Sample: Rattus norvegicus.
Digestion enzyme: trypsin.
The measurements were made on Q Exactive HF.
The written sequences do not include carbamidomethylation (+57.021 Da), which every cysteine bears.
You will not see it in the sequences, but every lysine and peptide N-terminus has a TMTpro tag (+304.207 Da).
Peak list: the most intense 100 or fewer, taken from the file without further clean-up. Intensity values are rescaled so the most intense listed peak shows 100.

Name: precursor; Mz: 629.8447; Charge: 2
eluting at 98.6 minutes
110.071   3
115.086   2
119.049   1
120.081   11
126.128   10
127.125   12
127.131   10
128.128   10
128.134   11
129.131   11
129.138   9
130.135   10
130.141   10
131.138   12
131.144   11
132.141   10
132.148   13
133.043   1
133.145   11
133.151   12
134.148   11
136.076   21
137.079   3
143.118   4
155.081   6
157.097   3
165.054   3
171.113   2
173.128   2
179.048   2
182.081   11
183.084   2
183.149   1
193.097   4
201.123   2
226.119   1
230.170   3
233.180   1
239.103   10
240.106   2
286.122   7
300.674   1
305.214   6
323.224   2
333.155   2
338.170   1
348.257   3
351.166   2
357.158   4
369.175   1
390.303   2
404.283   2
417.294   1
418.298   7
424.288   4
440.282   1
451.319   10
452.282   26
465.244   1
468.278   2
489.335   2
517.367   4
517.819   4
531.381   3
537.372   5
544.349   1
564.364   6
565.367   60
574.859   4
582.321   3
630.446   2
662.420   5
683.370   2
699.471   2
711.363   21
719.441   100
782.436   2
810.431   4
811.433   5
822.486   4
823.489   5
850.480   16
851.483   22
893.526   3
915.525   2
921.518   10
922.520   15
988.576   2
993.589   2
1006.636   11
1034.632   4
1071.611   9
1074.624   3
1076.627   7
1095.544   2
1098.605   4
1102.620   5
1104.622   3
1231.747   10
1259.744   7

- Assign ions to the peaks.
  b4 (719.441), b2 (565.367), b1 (452.282), Imm-Y (136.076), b5 (850.480), reporter ion (132.148), reporter ion (131.138), reporter ion (133.151), reporter ion (127.125), reporter ion (133.145), reporter ion (131.144), reporter ion (128.134), Imm-F (120.081), y1 (182.081), reporter ion (134.148), reporter ion (129.131), b6 (921.518), reporter ion (130.141), y2 (239.103), reporter ion (126.128), reporter ion (132.141), reporter ion (128.128), reporter ion (130.135), reporter ion (127.131), reporter ion (129.138), internal PGM (286.122), intact tag (305.214), internal PG (155.081), b3 (662.420), a2 (537.372), internal PGMA (357.158), internal AV-CO (143.118), a1 (424.288), a5 (822.486), a6 (893.526), Imm-Y iso1 (137.079), internal VG (157.097), internal AV (171.113), y2 iso1 (240.106), y1 iso1 (183.084), y3 (338.170)

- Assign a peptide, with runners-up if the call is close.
  FLPGMAVGY, firm, 99%